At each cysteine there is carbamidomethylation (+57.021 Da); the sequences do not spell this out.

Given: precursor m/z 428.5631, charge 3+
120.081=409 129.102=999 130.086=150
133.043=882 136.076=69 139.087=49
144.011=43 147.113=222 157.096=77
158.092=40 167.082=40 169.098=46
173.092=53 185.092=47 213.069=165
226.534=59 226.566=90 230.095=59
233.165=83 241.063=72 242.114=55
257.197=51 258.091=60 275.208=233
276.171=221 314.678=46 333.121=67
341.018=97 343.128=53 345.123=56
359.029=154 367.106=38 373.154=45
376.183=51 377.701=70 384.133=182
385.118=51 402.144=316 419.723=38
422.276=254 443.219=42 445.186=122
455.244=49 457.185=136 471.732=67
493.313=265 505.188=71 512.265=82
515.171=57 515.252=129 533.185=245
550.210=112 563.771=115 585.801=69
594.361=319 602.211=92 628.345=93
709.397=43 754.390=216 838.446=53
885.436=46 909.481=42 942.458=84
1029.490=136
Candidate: LFNAEDYKRK (prob. 0.95)
Formula: C58H90N16O17
Matched intensity: 27%
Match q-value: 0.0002
Source protein: ABC-type multidrug transport system, ATPase and permease component (Ferpe_1153, H9UCL0)
Position in protein: 230-239
Residues whose order the peaks leave open: D6-R9
Fragment assignments:
120.081=409(imm(F)) 129.102=999(y(1)-H2O) 130.086=150(y(1)-NH3)
133.043=882(?) 136.076=69(imm(Y)) 139.087=49(?)
144.011=43(?) 147.113=222(y(1)) 157.096=77(?)
158.092=40(?) 167.082=40(?) 169.098=46(?)
173.092=53(?) 185.092=47(?) 213.069=165(?)
226.534=59(?) 226.566=90(?) 230.095=59(?)
233.165=83(a(2)) 241.063=72(?) 242.114=55(?)
257.197=51(?) 258.091=60(?) 275.208=233(?)
276.171=221(?) 314.678=46(?) 333.121=67(?)
341.018=97(?) 343.128=53(?) 345.123=56(?)
359.029=154(?) 367.106=38(?) 373.154=45(?)
376.183=51(?) 377.701=70(?) 384.133=182(?)
385.118=51(?) 402.144=316(?) 419.723=38(y(6)++)
422.276=254(?) 443.219=42(?) 445.186=122(?)
455.244=49(y(7)++) 457.185=136(?) 471.732=67(?)
493.313=265(?) 505.188=71(?) 512.265=82(y(8)++)
515.171=57(?) 515.252=129(?) 533.185=245(?)
550.210=112(?) 563.771=115(?) 585.801=69(y(9)++)
594.361=319(?) 602.211=92(?) 628.345=93(?)
709.397=43(y(5)) 754.390=216(?) 838.446=53(y(6))
885.436=46(?) 909.481=42(y(7)) 942.458=84(?)
1029.490=136(?)
Probably co-isolated: CPSGMCTAFKK/3 at m/z 429.53, with 258.091 b(2); 275.208 y(2); 345.123 b(3); 402.144 b(4); 422.276 y(3); 493.313 y(4); 533.185 b(5); 594.361 y(5); 754.390 y(6); 885.436 y(7); 942.458 y(8); 1029.490 y(9)

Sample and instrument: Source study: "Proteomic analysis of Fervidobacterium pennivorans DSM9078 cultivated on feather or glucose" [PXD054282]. The sample is from Fervidobacterium pennivorans DSM 9078. Proteolysis was carried out with trypsin. The data come from Orbitrap Exploris 480.